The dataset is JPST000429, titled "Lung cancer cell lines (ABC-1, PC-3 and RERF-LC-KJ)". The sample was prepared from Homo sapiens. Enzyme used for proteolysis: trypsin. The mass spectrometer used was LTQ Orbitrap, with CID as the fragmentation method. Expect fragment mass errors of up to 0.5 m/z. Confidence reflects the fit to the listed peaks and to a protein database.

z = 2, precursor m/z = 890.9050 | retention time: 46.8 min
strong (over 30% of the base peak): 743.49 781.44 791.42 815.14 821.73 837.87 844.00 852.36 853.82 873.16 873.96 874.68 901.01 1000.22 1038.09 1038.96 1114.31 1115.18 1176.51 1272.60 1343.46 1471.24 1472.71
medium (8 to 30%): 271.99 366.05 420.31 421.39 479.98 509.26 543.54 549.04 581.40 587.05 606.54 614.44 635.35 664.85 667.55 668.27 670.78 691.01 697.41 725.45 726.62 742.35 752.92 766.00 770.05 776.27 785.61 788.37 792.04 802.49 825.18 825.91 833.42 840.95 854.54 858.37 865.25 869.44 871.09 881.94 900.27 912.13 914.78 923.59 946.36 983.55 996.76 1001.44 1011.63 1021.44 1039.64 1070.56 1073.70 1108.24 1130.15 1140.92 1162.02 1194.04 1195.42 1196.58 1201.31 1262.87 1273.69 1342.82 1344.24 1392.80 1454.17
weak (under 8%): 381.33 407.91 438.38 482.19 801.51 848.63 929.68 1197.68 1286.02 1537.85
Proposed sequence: EELQSGVDAANSAAQQY, high
Modifications: none | Molecular formula: C73H113N21O31 | Error: +2.4 ppm | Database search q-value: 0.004 | Protein: Ras GTPase-activating-like protein IQGAP1 (IQGAP1, P46940) | Protein positions: 369-385 | Termini: one end was not made by the enzyme | Order not fixed by the main ion series: E1-S5, G6-V7, Q15-Y17
What each peak is: 509.26 y4 | 781.44 y7 | 852.36 y8 | 1038.09 y10 | 587.05 b5 | 858.37 b8 | 1000.22 b10 | 1114.31 b11 | 1201.31 b12 | 1272.60 b13 | 1343.46 b14 | 482.19 b4-H2O | 881.94 p-H2O(2+) | 1038.96 y10 isotope | 1273.69 b13 isotope